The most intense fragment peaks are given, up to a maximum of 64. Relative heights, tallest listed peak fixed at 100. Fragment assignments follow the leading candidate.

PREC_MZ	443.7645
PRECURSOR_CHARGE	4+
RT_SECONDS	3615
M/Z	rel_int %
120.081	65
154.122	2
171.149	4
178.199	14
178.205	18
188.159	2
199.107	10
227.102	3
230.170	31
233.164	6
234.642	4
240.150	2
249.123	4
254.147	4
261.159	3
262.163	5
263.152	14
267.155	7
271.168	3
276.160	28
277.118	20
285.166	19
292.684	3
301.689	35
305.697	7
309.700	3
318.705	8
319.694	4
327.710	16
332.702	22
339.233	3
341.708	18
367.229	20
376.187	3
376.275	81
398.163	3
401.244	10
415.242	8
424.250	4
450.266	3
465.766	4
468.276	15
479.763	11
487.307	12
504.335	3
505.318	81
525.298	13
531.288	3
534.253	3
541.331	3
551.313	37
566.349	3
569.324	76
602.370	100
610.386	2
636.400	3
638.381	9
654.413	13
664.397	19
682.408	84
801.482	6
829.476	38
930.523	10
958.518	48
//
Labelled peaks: immonium F (120.081) | internal PE-CO (199.107) | internal PE (227.102) | cleaved tag (230.170) | internal IF-CO (233.164) | b2++ (234.642) | internal FE-CO (249.123) | internal IF (261.159) | b3-H2O++ (276.160) | internal FE (277.118) | b3++ (285.166) | y3-H2O++ (292.684) | y3++ (301.689) | b4-H2O++ (332.702) | a1 (339.233) | b4++ (341.708) | b1 (367.229) | internal FEV (376.187) | y1 (376.275) | b5++ (415.242) | b2-H2O (450.266) | b2 (468.276) | b6++ (479.763) | y2-H2O (487.307) | y2 (505.318) | a3 (541.331) | b3-H2O (551.313) | b3 (569.324) | y3 (602.370) | a4 (654.413) | b4-H2O (664.397) | b4 (682.408) | a5 (801.482) | b5 (829.476) | a6 (930.523) | b6 (958.518)
Proposed sequence: (+229.16)-HTTIFEVLPEK(+229.16) - 99%
Mods: a TMT 6/10/11-plex tag on the N-terminus and a TMT 6/10/11-plex tag on K11; Chemical formula: C77[13C]8H136N16[15N]2O22; Calculated monoisotopic mass: 1771.0286 Da; Mass error: +0.2 ppm; Matched intensity: 84%; Bonds covered: 9 of 10; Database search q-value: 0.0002; Measured neutral mass: 1771.029 Da

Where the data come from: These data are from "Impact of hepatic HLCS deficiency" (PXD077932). Sampled organism(s): Mus musculus. The sample: run type: fraction series; material: liver; genotype: Hlcs floxed; time: 24 h fasted; tmt mix: eGFP-injected control and iCre-injected Hlcs liver knockout; fraction: 7. The proteins underwent trypsin digestion. Note that the data were acquired on Orbitrap Fusion Lumos with HCD fragmentation.